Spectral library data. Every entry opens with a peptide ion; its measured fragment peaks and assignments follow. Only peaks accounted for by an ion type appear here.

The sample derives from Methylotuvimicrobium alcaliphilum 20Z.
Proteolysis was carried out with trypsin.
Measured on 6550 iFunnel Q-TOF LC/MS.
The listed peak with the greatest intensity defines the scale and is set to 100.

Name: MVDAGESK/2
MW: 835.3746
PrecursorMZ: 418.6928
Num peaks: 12
72.080 9 imm(V)
84.081 16 imm(K-NH3)
104.054 61 imm(M)
147.115 10 y1
203.122 100 a2
231.116 46 b2
234.143 8 y2
346.148 9 b3
403.178 4 y4-NH3
491.245 11 y5
606.271 93 y6
705.342 29 y7
P(correct): 98%

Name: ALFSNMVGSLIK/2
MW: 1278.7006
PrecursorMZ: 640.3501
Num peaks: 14
72.080 39 imm(V)
84.080 6 imm(K-NH3)
86.097 100 imm(L/I)
120.082 29 imm(F)
130.087 5 y1-NH3
147.113 14 y1
157.133 41 a2
260.196 13 y2
373.279 7 y3
539.294 9 y10-H2O++
548.294 16 y10++
861.482 6 y8
948.514 25 y9
1095.588 12 y10
P(correct): 90%